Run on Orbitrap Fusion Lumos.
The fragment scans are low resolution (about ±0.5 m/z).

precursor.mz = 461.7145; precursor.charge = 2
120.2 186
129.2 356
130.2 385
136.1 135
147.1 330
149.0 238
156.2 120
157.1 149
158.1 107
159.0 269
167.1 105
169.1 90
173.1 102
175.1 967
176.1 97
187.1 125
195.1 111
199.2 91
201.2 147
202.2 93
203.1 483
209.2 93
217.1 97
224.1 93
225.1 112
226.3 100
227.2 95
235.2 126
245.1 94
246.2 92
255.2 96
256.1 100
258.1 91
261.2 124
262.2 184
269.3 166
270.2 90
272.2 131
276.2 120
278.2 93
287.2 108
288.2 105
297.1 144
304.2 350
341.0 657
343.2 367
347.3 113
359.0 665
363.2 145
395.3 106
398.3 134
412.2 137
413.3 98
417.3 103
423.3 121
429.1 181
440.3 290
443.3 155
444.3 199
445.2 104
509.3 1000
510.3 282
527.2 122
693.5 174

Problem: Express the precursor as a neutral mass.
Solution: In daltons, 921.414, from (m/z − 1.00728) × 2.

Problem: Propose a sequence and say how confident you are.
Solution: MALPS(ph)PAR (confidence 99%)

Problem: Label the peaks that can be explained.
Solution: 175.1 (y1 or a2), 203.1 (b2), 304.2 (y5(2+)), 343.2 (y3), 395.3 (b4-H2O), 412.2 (y4-H3PO4), 509.3 (y5-H3PO4), 693.5 (y7-H3PO4)

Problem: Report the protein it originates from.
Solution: Retrotransposon-like protein 1 (Rtl1, Q7M732), residues 1721 to 1728.

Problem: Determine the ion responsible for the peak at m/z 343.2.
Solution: The identity of the m/z 343.2 peak is y3: the last 3 residues (PAR), charge 1+.

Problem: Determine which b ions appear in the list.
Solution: b2.